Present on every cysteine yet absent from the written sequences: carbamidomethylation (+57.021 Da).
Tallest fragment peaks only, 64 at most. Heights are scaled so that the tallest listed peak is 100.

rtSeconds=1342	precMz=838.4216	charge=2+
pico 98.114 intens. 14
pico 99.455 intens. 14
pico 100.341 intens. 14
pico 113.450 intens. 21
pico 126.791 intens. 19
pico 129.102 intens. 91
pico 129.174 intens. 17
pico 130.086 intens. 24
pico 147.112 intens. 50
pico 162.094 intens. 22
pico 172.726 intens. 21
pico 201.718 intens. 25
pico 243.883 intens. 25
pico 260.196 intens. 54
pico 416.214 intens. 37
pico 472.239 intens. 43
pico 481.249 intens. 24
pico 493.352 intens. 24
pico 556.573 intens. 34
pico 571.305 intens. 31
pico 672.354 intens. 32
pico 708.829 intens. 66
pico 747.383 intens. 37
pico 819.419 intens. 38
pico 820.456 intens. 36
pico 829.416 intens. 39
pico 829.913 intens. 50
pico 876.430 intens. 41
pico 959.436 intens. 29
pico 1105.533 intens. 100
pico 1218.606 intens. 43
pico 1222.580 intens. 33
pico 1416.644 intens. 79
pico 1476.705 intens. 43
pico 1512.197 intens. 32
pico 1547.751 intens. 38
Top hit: KAEEITQEEKDDLK
Reliability: 99%
Runners-up: n/a
Modifications: none; Monoisotopic mass: 1674.8312 Da; Precursor error: -1.5 ppm; Intensity explained: 64%; Backbone bonds with an ion: 9 of 13; Observed mass: 1674.829 Da; Residues the ladder does not order: E9-D12
Matched peaks: {"129.102": "y1-H2O", "130.086": "y1-NH3", "147.112": "y1", "260.196": "y2", "472.239": "y4-H2O", "571.305": "b5", "672.354": "b6", "708.829": "b12++", "747.383": "y6", "829.416": "parent-H2O++", "829.913": "parent-NH3++", "876.430": "y7", "1105.533": "y9", "1218.606": "y10", "1416.644": "b12", "1476.705": "y12", "1547.751": "y13"}

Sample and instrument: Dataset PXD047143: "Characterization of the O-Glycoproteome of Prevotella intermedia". Origin (species): Prevotella intermedia ATCC 25611 = DSM 20706. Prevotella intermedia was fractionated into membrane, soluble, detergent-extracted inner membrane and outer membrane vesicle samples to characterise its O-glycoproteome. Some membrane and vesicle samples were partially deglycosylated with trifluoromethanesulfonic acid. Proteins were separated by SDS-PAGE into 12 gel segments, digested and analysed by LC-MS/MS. Recorded for this sample: strain: ATCC 25611. The digest was prepared with trypsin. The measurements were made on Orbitrap Fusion Lumos.